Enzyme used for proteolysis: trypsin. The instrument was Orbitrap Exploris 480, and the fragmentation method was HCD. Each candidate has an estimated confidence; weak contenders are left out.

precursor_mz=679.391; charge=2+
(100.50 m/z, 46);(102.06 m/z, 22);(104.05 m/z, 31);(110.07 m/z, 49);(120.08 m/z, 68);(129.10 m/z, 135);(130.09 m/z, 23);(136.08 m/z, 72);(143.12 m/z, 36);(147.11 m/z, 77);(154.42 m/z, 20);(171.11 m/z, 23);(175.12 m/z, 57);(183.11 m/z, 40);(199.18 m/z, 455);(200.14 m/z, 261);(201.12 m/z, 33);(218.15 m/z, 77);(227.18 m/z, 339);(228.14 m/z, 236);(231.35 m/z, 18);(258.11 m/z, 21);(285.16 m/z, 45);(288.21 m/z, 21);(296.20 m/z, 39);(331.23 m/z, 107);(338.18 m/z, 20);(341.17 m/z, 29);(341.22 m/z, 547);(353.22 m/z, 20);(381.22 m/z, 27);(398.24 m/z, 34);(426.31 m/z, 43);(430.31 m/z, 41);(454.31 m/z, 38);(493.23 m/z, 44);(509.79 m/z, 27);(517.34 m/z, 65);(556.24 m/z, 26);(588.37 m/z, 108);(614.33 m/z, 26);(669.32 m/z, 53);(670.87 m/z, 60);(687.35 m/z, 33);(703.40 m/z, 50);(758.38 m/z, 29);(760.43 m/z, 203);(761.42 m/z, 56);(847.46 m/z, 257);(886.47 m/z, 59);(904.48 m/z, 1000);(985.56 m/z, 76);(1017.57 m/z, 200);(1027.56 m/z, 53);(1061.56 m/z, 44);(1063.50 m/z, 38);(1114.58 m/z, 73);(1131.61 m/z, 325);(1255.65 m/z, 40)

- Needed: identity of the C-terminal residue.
  K (lysine).

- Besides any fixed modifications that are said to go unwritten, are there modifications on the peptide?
  None to report.

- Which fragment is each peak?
  129.10 [y1-H2O] | 130.09 [y1-NH3] | 143.12 [int(LG-CO)] | 147.11 [y1] | 171.11 [int(LG)] | 199.18 [a2] | 200.14 [y2-H2O] | 201.12 [y2-NH3] | 218.15 [y2] | 227.18 [b2] | 228.14 [int(LN)] | 285.16 [int(NLG)] | 331.23 [y3] | 341.22 [b3] | 398.24 [int(LNLG)] | 426.31 [a4] | 430.31 [y4] | 454.31 [b4] | 517.34 [y5] | 588.37 [y6] | 614.33 [y13-NH3++] | 703.40 [y7] | 760.43 [y8] | 847.46 [y9] | 886.47 [y10-H2O] | 904.48 [y10] | 1017.57 [y11] | 1027.56 [b11] | 1114.58 [y12-NH3] | 1131.61 [y12]

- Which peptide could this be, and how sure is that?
  #1 LLNLGSGDASVLAK: secure

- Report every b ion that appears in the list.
  b2, b3, b4 and b11.

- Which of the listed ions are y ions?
  y1, y2, y3, y4, y5, y6, y7, y8, y9, y10, y11 and y12.

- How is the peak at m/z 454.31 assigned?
  The peak at m/z 454.31 is the ion b4, which here means the first 4 residues (LLNL), charge 1+.